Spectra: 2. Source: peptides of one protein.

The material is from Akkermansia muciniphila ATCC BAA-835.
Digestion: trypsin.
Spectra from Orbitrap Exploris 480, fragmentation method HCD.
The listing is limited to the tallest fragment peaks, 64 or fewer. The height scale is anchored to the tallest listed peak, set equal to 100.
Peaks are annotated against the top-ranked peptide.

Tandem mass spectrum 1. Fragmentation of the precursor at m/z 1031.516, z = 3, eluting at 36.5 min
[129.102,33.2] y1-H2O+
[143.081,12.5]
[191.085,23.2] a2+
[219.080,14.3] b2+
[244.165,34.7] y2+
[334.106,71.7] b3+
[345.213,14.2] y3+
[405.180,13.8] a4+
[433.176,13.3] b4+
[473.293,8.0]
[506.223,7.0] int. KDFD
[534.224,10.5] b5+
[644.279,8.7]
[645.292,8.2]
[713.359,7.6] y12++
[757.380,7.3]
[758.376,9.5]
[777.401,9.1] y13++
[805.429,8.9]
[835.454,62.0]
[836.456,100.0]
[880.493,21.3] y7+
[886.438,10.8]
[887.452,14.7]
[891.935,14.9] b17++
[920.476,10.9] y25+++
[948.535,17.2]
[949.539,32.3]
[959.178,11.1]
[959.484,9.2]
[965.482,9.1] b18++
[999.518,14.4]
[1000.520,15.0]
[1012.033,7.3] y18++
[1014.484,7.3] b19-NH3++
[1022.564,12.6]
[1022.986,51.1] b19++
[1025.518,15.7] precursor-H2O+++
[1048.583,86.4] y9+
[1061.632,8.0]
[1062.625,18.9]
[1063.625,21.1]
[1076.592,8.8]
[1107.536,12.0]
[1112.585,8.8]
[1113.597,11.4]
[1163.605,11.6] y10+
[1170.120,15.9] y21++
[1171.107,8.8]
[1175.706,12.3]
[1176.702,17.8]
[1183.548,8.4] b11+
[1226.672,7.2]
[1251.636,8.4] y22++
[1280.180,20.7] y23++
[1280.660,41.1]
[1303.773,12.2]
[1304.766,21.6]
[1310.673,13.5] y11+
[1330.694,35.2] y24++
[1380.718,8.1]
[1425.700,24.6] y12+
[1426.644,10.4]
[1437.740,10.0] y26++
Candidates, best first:
#1 SMDVTGYSTKIAGEVKDFDPAPYFKTPK - confident

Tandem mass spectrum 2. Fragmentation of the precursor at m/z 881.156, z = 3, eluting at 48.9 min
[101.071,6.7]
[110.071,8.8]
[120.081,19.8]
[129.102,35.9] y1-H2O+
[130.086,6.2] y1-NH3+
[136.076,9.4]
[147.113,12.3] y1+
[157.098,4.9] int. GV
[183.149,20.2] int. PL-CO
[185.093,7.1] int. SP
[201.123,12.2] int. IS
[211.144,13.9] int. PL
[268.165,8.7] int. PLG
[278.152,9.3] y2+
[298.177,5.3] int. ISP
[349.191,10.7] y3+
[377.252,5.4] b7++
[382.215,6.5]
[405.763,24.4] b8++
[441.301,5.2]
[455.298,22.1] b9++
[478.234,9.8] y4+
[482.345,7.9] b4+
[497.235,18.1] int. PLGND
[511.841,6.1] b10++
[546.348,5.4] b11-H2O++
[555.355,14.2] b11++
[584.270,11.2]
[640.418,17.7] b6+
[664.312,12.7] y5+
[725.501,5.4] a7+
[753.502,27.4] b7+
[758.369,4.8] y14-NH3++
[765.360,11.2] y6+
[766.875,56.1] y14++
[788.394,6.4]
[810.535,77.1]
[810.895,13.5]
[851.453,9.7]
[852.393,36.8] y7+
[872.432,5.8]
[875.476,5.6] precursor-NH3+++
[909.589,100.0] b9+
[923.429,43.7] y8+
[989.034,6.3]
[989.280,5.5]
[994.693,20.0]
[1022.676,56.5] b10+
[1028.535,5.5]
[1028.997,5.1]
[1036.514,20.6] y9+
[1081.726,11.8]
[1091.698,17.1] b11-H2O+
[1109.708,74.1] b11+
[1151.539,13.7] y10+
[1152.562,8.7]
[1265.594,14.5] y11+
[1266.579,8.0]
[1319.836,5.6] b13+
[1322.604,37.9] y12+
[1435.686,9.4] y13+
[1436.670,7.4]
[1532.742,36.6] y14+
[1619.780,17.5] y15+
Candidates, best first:
#1 RIVITGIGVISPLGNDLASTWEAMK - confident

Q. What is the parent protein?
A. 3-oxoacyl-[acyl-carrier-protein] synthase 2 (Amuc_1327, B2UKM8).

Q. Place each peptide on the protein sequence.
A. RIVITGIGVISPLGNDLASTWEAMK (5-29), SMDVTGYSTKIAGEVKDFDPAPYFKTPK (40-67).

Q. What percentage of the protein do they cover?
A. 53 of 415 residues; coverage 13%.